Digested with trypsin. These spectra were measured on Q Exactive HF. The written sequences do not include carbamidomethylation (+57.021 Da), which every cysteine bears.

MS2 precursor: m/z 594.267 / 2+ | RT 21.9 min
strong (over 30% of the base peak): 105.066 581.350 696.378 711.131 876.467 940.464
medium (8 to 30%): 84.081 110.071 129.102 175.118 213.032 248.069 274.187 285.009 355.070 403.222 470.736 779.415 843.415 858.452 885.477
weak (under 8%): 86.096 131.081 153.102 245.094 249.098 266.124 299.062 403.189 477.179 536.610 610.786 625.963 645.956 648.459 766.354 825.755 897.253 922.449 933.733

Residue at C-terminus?
Arginine [R].

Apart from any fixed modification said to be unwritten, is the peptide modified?
Yep: oxidation on M4 and deamidation on N5.

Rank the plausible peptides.
SCPM[+15.9949]N[+0.9840]GHIVR
Assignment confidence: probable

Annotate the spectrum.
ion	m/z
immonium L/I	86.096
immonium H	110.071
y1	175.118
internal-PM[+15.9949]	245.094
b2	248.069
y2	274.187
y8^2	470.736
y5	581.350
y6	696.378
y7-CH4SO	779.415
y7	843.415
y8-CH4SO	876.467
y8	940.464